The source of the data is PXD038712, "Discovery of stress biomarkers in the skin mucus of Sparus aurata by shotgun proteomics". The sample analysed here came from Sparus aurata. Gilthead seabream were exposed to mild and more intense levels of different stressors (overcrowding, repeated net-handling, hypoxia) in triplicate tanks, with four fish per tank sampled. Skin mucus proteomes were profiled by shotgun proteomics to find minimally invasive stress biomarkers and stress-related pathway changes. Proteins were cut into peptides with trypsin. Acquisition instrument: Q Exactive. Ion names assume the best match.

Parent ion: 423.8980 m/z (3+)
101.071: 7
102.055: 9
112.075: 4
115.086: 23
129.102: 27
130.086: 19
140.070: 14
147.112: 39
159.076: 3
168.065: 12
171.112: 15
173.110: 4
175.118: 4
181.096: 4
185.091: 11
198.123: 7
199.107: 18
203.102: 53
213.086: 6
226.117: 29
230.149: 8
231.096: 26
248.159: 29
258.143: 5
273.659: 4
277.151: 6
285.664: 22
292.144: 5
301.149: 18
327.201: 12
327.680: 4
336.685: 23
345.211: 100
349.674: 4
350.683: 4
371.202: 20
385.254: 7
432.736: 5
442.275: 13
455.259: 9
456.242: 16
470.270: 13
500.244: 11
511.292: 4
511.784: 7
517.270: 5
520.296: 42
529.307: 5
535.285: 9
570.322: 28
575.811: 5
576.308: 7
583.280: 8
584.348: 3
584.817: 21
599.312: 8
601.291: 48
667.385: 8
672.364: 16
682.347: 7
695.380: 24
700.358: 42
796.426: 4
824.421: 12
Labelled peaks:
| m/z | ion |
|---|---|
| 101.071 | imm. Q |
| 102.055 | imm. E |
| 129.102 | y1-H2O+ |
| 130.086 | y1-NH3+ |
| 147.112 | y1+ |
| 171.112 | PT-CO internal |
| 173.110 | y3++ |
| 181.096 | PT-H2O internal |
| 198.123 | PQ-CO internal |
| 199.107 | PT internal |
| 203.102 | a2+ |
| 213.086 | b2-H2O+ |
| 226.117 | PQ internal |
| 230.149 | y2-H2O+ |
| 231.096 | b2+ |
| 248.159 | y2+ |
| 277.151 | y5-NH3++ |
| 285.664 | y5++ |
| 292.144 | b5-H2O++ |
| 301.149 | b5++ |
| 327.201 | y3-H2O+ |
| 345.211 | y3+ |
| 350.683 | b6++ |
| 371.202 | VRD internal |
| 455.259 | y4-H2O+ |
| 456.242 | y4-NH3+ |
| 470.270 | VRDV internal |
| 500.244 | EVRD internal |
| 511.292 | y9-H2O++ |
| 511.784 | y9-NH3++ |
| 520.296 | y9++ |
| 570.322 | y5+ |
| 575.811 | y10-H2O++ |
| 576.308 | y10-NH3++ |
| 583.280 | b5-H2O+ |
| 584.817 | y10++ |
| 601.291 | b5+ |
| 672.364 | a6+ |
| 682.347 | b6-H2O+ |
| 700.358 | b6+ |
Ranked matches:
1. TEVRDVPQPTK, probability 99%
PTMs: none; Elemental formula: C54H92N16O19; Calculated monoisotopic mass: 1268.6725 Da; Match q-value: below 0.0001; From protein: POF1B helix-loop-helix domain-containing protein (pof1b, A0A671VMM5); Order taken from the database: V3-D5, P7-Q8